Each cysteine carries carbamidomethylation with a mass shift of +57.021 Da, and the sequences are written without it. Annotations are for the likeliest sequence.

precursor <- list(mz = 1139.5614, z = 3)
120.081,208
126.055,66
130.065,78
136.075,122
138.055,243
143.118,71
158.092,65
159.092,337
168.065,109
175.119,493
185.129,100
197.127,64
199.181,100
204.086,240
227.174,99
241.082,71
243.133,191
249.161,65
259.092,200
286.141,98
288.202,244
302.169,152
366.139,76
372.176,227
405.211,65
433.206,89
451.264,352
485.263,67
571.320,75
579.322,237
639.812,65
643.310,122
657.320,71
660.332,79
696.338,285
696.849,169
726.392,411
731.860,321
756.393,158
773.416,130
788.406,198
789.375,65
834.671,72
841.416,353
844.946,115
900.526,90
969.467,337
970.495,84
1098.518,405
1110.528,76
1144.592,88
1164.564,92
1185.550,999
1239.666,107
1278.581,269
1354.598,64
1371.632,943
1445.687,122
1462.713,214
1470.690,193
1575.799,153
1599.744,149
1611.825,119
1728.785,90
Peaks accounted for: 175.119 = y1, 288.202 = y2, 451.264 = y3, 579.322 = y4, 726.392 = y5, 841.416 = y6, 969.467 = y7, 1098.518 = y8, 1185.550 = y9, 1371.632 = y10, 1470.690 = y11, 1599.744 = y12, 1728.785 = y13, 286.141 = b3, 433.206 = b4, 660.332 = b6, 773.416 = b7, 1278.581 = b11, 1462.713 = b13, 1575.799 = b14, 158.092 = y1-NH3, 1354.598 = y10-NH3, 643.310 = b6-NH3, 756.393 = b7-NH3, 1445.687 = b13-NH3, 143.118 = a2, 405.211 = a4, 185.129 = LA internal, 199.181 = LL-CO internal, 227.174 = LL internal, 241.082 = EE-H2O internal, 243.133 = LE internal, 259.092 = EE internal, 372.176 = LEE internal, 120.081 = Imm-F, 136.075 = Imm-Y, 159.092 = Imm-W
Best match: LGDFLNLENFDLALLEEVWSEQDFQYLR - secure, 99%
Mods: none | Elemental formula: C158H230N36O49 | Theoretical neutral mass: 3415.6612 Da | Mass error: +0.3 ppm | Backbone bonds with an ion: 20 of 27 | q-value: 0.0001 | From protein: Sphingomyelin phosphodiesterase 2 (Smpd2, O70572) | Position in protein: 33-60 | Organism: Mus musculus | Neutral mass: 3415.662 Da

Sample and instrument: This one is from Mus musculus. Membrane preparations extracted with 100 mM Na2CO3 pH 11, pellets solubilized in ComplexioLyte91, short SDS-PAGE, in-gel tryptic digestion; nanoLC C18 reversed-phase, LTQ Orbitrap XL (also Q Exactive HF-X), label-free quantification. Proteolytic enzyme: trypsin.